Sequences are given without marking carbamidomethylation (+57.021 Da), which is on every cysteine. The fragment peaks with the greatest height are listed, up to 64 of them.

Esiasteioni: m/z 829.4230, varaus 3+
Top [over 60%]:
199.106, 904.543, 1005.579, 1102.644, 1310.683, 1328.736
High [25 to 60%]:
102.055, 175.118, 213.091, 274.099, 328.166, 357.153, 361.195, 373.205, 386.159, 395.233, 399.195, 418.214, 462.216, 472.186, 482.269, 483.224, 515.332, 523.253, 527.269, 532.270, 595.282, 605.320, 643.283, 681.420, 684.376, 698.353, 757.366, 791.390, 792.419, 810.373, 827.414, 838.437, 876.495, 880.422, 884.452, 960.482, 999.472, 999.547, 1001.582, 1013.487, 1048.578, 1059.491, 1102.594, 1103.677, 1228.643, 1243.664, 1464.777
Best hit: ASDLDFSPPEVPEPTFLENLLR 0.90
Modifications: none; Molecular formula: C113H172N26O37; Monoisotopic mass: 2485.2377 Da; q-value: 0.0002; Precursor neutral mass: 2485.247 Da; Stretches of unproven order: A1-D3, L4-V11, P12-E13, F16-E18, N19-L21
Peak labels:
| m/z | ion |
|---|---|
| 102.055 | Imm-E |
| 175.118 | y1 |
| 274.099 | b3 |
| 515.332 | y4 |
| 904.543 | y7 |
| 1005.579 | y8 |
| 1102.644 | y9 |
| 1328.736 | y11 |

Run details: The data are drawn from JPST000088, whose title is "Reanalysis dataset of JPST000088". Taxonomy: Homo sapiens. The sample was digested using trypsin. These spectra were measured on TripleTOF 5600.